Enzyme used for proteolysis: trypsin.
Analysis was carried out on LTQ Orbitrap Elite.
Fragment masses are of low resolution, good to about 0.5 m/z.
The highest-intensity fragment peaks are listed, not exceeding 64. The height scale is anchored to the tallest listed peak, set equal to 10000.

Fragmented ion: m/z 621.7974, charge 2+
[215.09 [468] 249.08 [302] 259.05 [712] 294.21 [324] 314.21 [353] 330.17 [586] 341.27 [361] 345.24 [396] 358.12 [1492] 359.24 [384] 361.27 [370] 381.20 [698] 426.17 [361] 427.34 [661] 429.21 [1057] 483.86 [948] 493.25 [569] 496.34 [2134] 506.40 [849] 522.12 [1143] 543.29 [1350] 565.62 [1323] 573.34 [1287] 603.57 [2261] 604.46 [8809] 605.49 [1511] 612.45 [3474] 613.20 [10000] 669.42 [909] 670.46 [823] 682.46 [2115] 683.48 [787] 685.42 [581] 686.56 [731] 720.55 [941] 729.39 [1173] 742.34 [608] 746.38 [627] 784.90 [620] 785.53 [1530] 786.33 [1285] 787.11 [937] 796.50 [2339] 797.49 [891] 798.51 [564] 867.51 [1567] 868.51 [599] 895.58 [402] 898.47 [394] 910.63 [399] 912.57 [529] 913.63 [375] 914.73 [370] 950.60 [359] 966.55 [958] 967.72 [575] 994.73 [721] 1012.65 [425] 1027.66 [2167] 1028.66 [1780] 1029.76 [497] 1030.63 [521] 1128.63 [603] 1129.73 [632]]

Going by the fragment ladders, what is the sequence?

Precursor m/z 621.7974, charge 2+, neutral mass 1241.580 Da.

y-ion series, C-terminus onward, starting at 19.018 (water plus a proton):
y2 294.21: +275.19 = maybe C(+57.02) + D, or F + K/Q, or K/Q + M(+15.99); order not shown
y3 381.20: +86.99 = S
y4 496.34: +115.14 = D
y5 682.46: +186.12 = W
y6 796.50: +114.04 = N
y7 867.51: +71.01 = A
y8 966.55: +99.04 = V
From the end of the y ladder to the whole peptide (MH+): 276.04 = maybe E + F, or E + M(+15.99), or L/I + Y; order not shown

Partial sequence: [gap 276.04]VANWDS[gap 275.19].

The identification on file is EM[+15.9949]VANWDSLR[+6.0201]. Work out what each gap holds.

276.04 Da is EM[+15.9949], whose residues add up to 276.078.
275.19 Da is LR[+6.0201], whose residues add up to 275.205.
Total: 1241.581 Da calculated, 1241.580 Da from the precursor.

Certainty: 99%
What each peak is: {"294.21": "y2 +LR[+6.0201]", "381.20": "y3 +S", "496.34": "y4 +D", "682.46": "y5 +W", "796.50": "y6 +N", "867.51": "y7 +A", "966.55": "y8 +V", "483.86": "y8²⁺", "259.05": "b2-H2O", "358.12": "b3-H2O", "429.21": "b4-H2O", "543.29": "b5-H2O", "729.39": "b6-H2O", "249.08": "a2", "613.20": "p-H2O²⁺", "359.24": "b3-H2O iso1", "683.48": "y5 iso1", "797.49": "y6 iso1", "868.51": "y7 iso1", "967.72": "y8 iso1"}